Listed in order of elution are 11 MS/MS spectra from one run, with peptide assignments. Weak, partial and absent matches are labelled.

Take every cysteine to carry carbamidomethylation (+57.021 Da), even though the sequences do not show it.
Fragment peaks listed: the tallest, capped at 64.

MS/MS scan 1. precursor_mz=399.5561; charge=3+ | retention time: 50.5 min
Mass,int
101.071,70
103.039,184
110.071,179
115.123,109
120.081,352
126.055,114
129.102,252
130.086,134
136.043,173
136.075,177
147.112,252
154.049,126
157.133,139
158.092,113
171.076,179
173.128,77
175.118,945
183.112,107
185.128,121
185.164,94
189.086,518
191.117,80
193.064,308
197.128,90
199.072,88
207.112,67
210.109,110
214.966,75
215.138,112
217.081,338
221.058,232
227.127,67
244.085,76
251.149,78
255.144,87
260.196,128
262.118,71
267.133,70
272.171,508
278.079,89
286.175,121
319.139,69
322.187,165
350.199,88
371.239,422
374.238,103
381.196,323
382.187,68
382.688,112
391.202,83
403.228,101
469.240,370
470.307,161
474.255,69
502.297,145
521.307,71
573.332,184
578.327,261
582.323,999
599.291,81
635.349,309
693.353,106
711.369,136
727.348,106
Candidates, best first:
#1 AIHYNQVVPR, 99%
Matched intensity: 28% | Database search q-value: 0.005 | Neutral mass: 1195.646 Da
Annotation: 101.07 (imm Q), 110.07 (imm H), 136.08 (imm Y), 157.13 (a2), 158.09 (y1-17), 175.12 (y1), 185.13 (b2), 255.14 (y2-17), 272.17 (y2), 322.19 (b3), 371.24 (y3), 470.31 (y4), 599.29 (b5), 727.35 (b6)

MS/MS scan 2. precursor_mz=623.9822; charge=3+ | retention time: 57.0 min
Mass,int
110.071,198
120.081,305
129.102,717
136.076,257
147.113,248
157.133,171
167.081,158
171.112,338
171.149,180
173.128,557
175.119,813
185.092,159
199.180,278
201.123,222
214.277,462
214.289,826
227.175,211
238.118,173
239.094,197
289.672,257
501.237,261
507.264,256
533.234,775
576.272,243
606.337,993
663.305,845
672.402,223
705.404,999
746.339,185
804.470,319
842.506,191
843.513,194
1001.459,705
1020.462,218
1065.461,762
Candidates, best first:
#1 AGHQLVVVPSAM(+15.99)SGETNR picked at isotope +1, 85%
Matched intensity: 55% | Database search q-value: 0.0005 | Neutral mass: 1868.925 Da (M+1 peak)
Annotation: 110.07 (imm H), 167.08 (int. PS-18), 175.12 (y1), 185.09 (int. PS), 501.24 (y4-18), 507.26 (b5), 533.23 (y10^2+), 576.27 (y5), 606.34 (b6), 663.31 (y6), 705.40 (b7), 746.34 (y7-64), 804.47 (b8), 1001.46 (y10-64), 1065.46 (y10)

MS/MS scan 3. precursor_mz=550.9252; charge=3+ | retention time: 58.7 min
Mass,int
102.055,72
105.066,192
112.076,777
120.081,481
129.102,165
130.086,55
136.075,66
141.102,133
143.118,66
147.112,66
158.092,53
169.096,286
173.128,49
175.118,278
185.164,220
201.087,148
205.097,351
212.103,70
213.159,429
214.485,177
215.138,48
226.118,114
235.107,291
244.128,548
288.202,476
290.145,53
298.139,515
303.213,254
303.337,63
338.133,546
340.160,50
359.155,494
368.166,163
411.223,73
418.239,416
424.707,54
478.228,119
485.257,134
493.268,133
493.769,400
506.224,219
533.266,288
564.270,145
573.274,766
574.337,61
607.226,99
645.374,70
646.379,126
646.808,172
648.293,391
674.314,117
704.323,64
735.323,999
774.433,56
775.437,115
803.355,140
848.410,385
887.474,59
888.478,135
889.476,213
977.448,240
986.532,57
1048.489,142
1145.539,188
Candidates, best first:
#1 (+27.99)-SKDFPAEISDDDRK, 40%
#2 S(+27.99)KDFPAEISDDDRK, 30%
#3 SK(+27.99)DFPAEISDDDRK, 15%
Neutral mass: 1649.754 Da
Annotation (best match): 102.06 (imm E), 120.08 (imm F), 129.10 (y1-18), 130.09 (y1-17), 141.10 (int. PA-28), 147.11 (y1), 169.10 (int. PA), 201.09 (int. AE), 226.12 (b2-18), 244.13 (b2), 298.14 (int. PAE), 303.21 (y2), 359.16 (b3), 368.17 (y6^2+), 411.22 (int. PAEI), 418.24 (y3), 424.71 (y7^2+), 478.23 (a4), 506.22 (b4), 533.27 (y4), 564.27 (y10-18^2+), 573.27 (y10^2+), 646.81 (y11^2+), 648.29 (y5), 674.31 (b6), 704.32 (y12^2+), 735.32 (y6), 803.36 (b7), 848.41 (y7), 977.45 (y8), 1048.49 (y9), 1145.54 (y10)

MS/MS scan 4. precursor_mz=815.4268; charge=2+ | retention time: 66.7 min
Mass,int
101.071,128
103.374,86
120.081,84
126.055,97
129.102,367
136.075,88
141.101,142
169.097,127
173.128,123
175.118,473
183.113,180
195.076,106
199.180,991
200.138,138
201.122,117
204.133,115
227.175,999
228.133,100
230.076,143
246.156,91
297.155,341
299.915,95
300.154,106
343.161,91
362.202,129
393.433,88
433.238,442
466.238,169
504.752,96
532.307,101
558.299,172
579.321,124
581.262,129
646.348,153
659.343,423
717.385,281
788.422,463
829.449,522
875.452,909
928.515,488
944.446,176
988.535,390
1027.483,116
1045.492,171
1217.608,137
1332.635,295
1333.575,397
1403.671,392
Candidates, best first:
#1 ILADN(+0.98)NLSAANVAGTGK, 55%
#2 ILADNN(+0.98)LSAANVAGTGK, 40%
Neutral mass: 1628.839 Da
Annotation (best match): 129.10 (y1-18), 173.13 (int. LS-28), 183.11 (int. LS-18), 199.18 (a2), 200.14 (int. NL-28), 201.12 (int. LS), 204.13 (y2), 227.18 (b2), 228.13 (int. NL), 230.08 (int. N(+0.98)N), 300.15 (int. LAD), 343.16 (int. N(+0.98)NL), 362.20 (y4), 433.24 (y5), 532.31 (y6), 646.35 (y7), 717.39 (y8), 788.42 (y9), 875.45 (y10), 988.54 (y11), 1217.61 (y13), 1332.64 (y14), 1403.67 (y15)

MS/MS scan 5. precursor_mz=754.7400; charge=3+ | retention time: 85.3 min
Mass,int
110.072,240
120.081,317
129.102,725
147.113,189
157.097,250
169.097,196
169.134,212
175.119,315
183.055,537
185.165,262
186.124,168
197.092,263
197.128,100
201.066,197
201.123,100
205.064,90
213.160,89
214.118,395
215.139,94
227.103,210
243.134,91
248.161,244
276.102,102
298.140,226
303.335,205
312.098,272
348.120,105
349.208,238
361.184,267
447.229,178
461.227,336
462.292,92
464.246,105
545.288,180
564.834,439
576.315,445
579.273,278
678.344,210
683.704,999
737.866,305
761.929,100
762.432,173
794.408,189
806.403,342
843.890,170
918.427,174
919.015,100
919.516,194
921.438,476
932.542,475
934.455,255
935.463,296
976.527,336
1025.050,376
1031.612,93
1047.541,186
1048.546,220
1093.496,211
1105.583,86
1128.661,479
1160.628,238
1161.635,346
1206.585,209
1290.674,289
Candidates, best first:
#1 VNPN(+0.98)GSGISLGHPVGATGAIITTK, 90%
Matched intensity: 39% | Neutral mass: 2261.198 Da
Annotation: 110.07 (imm H), 129.10 (y1-18), 147.11 (y1), 186.12 (a2), 197.09 (b2-17), 214.12 (b2), 248.16 (y2), 349.21 (y3), 462.29 (y4), 564.83 (y12^2+), 683.70 (y22^3+), 761.93 (y16^2+), 762.43 (y16^2+ isotope), 919.02 (y20^2+), 919.52 (y20^2+ isotope), 932.54 (y10), 976.53 (y21^2+), 1025.05 (y22^2+), 1031.61 (y11), 1128.66 (y12)

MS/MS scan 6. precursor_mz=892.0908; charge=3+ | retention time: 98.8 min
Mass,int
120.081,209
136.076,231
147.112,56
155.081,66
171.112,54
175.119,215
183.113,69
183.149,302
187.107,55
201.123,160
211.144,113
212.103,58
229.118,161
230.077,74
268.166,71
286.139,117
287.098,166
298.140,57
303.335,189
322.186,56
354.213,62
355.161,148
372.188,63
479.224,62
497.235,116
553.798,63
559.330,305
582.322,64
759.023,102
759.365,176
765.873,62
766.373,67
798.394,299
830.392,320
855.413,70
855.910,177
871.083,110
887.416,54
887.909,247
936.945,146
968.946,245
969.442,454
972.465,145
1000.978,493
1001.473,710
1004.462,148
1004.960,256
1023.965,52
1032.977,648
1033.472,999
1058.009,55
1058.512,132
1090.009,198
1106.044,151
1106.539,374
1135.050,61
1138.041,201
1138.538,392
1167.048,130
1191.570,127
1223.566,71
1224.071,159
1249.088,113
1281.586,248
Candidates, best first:
#1 LN(+0.98)GGGPLGAYNENYM(+15.99)AFTLDEVRR, 50%
#2 LNGGGPLGAYN(+0.98)ENYM(+15.99)AFTLDEVRR, 45%
Neutral mass: 2673.251 Da
Annotation (best match): 120.08 (imm F), 136.08 (imm Y), 175.12 (y1), 201.12 (a2), 212.10 (int. GGP), 229.12 (b2), 230.08 (int. N(+0.98)GG), 268.17 (int. GPL), 286.14 (b3), 287.10 (int. N(+0.98)GGG), 479.22 (b6-18), 497.24 (b6), 553.80 (y9^2+), 559.33 (y4), 765.87 (y12^2+), 766.37 (y12^2+ isotope), 798.39 (y13-64^2+), 830.39 (y13^2+), 855.41 (y14-64^2+), 887.42 (y14^2+), 936.95 (y15-64^2+), 968.95 (y15^2+), 969.44 (y15^2+ isotope), 972.47 (y16-64^2+), 1000.98 (y17-64^2+), 1001.47 (y17-64^2+ isotope), 1004.46 (y16^2+), 1004.96 (y16^2+ isotope), 1023.97 (y17-18^2+), 1032.98 (y17^2+), 1033.47 (y17^2+ isotope), 1106.04 (y19-64^2+), 1106.54 (y19-64^2+ isotope), 1138.04 (y19^2+), 1138.54 (y19^2+ isotope), 1191.57 (y22-64^2+), 1223.57 (y22^2+), 1224.07 (y22^2+ isotope)

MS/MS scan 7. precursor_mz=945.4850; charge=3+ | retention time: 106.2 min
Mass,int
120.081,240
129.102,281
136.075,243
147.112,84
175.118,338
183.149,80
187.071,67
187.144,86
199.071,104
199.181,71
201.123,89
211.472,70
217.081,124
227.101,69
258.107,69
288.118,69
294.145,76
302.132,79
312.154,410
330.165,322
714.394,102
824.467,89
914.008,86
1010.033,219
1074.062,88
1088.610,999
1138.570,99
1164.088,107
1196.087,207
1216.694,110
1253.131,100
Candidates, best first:
#1 ESLLDEQEGADALM(+15.99)VKPAGAYLDIIR picked at isotope +1, 90%
Matched intensity: 69% | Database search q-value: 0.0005 | Neutral mass: 2833.433 Da (M+1 peak)
Annotation: 136.08 (imm Y), 175.12 (y1), 187.07 (int. EG), 199.07 (b2-18), 201.12 (int. SL), 217.08 (b2), 258.11 (int. EQ), 312.15 (b3-18), 330.17 (b3), 1010.03 (y19^2+), 1074.06 (y20^2+), 1088.61 (y10), 1138.57 (y21^2+), 1164.09 (y22-64^2+), 1196.09 (y22^2+), 1216.69 (y11)

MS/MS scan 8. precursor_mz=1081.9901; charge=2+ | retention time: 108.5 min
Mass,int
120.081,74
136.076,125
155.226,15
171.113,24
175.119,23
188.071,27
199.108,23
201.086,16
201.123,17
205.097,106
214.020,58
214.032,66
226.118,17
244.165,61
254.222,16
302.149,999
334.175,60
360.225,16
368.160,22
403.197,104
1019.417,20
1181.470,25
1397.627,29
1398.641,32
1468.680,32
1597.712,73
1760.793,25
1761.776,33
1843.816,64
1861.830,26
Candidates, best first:
#1 LGYFVTESSEHFAEYTPW, 90%
Matched intensity: 83% | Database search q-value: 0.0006 | Neutral mass: 2161.966 Da
Annotation: 120.08 (imm F), 136.08 (imm Y), 171.11 (b2), 199.11 (int. TP), 201.09 (int. AE), 201.12 (int. VT), 205.10 (y1), 302.15 (y2), 334.18 (b3), 368.16 (int. GYF), 403.20 (y3), 1397.63 (b12), 1398.64 (b12 isotope), 1468.68 (b13), 1597.71 (b14), 1760.79 (b15), 1843.82 (b16-18), 1861.83 (b16)

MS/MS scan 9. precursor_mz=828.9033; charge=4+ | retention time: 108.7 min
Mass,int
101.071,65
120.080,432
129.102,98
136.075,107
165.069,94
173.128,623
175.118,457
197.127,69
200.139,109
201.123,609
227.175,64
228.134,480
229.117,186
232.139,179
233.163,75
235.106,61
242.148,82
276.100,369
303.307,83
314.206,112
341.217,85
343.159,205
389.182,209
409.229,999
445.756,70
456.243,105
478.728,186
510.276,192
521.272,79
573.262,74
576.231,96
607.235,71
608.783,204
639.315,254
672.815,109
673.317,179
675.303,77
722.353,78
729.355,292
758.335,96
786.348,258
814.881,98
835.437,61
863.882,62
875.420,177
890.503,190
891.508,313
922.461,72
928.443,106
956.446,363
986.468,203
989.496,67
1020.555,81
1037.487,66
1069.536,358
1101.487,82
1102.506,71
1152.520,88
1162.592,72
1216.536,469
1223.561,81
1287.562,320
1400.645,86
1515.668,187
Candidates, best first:
#1 SLIAGHMTEIM(+31.99)QLLNLDLADDSLM(+15.99)ETPHR, 55%
#2 SLIAGHM(+31.99)TEIMQLLNLDLADDSLM(+15.99)ETPHR, 30%
Neutral mass: 3311.584 Da
Annotation (best match): 101.07 (imm Q), 173.13 (a2), 175.12 (y1), 200.14 (int. LN-28), 201.12 (b2), 227.18 (int. LI), 228.13 (int. LN), 229.12 (int. LD), 242.15 (int. QL), 314.21 (b3), 341.22 (int. LLN), 343.16 (int. NLD), 409.23 (y3), 456.24 (int. LNLD), 510.28 (y4), 608.78 (b11^2+), 639.32 (y5), 672.82 (b12^2+), 673.32 (b12^2+ isotope), 722.35 (y6-64), 729.36 (b13^2+), 758.34 (y13^2+), 786.35 (y6), 814.88 (y14^2+), 835.44 (y7-64), 928.44 (y16^2+), 986.47 (y8), 1101.49 (y9), 1152.52 (y10-64), 1216.54 (y10), 1223.56 (y11-64), 1287.56 (y11), 1400.65 (y12), 1515.67 (y13)

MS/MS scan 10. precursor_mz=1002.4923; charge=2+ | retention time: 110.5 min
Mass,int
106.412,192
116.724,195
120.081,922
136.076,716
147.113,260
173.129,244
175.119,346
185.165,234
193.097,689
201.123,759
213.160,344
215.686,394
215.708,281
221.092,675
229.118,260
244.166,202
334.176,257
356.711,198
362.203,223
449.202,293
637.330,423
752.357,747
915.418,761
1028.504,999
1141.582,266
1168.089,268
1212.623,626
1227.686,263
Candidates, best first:
#1 GYIDLNDALLYDFQQSK picked at isotope +1, 99%
Matched intensity: 74% | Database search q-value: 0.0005 | Neutral mass: 2002.970 Da (M+1 peak)
Annotation: 120.08 (imm F), 136.08 (imm Y), 147.11 (y1), 193.10 (a2), 201.12 (int. ID-28), 221.09 (b2), 229.12 (int. ID), 334.18 (b3), 362.20 (y3), 449.20 (b4), 637.33 (y5), 752.36 (y6), 915.42 (y7), 1028.50 (y8), 1141.58 (y9), 1212.62 (y10)

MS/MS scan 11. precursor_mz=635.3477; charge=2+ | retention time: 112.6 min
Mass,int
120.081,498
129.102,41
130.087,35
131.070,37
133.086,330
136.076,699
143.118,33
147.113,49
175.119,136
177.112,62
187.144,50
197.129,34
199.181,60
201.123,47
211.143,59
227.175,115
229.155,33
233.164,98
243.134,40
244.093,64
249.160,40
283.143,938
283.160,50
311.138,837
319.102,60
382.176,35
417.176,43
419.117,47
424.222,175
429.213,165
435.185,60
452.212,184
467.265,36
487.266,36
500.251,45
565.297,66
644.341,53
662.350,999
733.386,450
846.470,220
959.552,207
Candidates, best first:
#1 YFILAPLW(+31.99)SK, 90%
Matched intensity: 82% | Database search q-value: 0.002 | Neutral mass: 1268.681 Da
Annotation: 120.08 (imm F), 129.10 (y1-18), 130.09 (y1-17), 136.08 (imm Y), 147.11 (y1), 199.18 (int. IL-28), 211.14 (int. PL), 227.18 (int. IL), 283.14 (a2), 311.14 (b2), 424.22 (b3), 429.21 (int. PLW(+31.99)), 435.19 (y3-17), 452.21 (y3), 500.25 (int. APLW(+31.99)), 565.30 (y4), 644.34 (y5-18), 662.35 (y5), 733.39 (y6), 846.47 (y7), 959.55 (y8)

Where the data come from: Enzymatic digestion was performed using trypsin. Measurements were performed with Q Exactive HF as the instrument.